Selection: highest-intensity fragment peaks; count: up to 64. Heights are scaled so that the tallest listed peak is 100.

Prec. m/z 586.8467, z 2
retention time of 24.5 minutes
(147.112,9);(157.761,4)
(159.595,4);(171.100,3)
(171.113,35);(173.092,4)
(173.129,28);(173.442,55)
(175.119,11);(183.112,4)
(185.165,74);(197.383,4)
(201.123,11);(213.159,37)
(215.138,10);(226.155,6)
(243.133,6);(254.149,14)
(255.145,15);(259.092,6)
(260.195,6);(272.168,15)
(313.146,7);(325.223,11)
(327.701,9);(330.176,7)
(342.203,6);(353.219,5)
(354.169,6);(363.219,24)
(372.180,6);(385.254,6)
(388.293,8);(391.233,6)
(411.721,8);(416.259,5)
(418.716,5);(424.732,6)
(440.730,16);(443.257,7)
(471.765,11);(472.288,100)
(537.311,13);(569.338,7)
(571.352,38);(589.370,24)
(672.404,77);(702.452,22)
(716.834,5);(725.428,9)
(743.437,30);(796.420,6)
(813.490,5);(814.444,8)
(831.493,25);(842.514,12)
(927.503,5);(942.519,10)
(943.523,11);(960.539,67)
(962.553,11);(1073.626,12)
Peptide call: VLEELSNKLK [99%]
Modified residues: none
Monoisotopic mass: 1171.6812 Da
Intensity explained: 39%
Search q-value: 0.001
Source protein: Glutaminase (glsA, Q189A6)
Protein positions: 296-305
Neutral mass: 1171.679 Da
Ions assigned:
147.112 → y1
260.195 → y2
388.293 → y3
589.370 → y5
702.452 → y6
831.493 → y7
960.539 → y8
1073.626 → y9
537.311 → y9(2+)
213.159 → b2
342.203 → b3
571.352 → y5-18
813.490 → y7-18
942.519 → y8-18
943.523 → y8-17
471.765 → y8-18(2+)
185.165 → a2
330.176 → internal-SNK
354.169 → internal-LEE-18
372.180 → internal-LEE

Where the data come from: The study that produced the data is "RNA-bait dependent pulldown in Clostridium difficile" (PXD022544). The sample under study is from Clostridioides difficile 630. Sample conditions: strain: 630; material: cell lysate; extract: RNA-bait pull-down eluate (streptavidin beads). Proteolysis: trypsin. MS/MS on Orbitrap Fusion, fragmentation by HCD.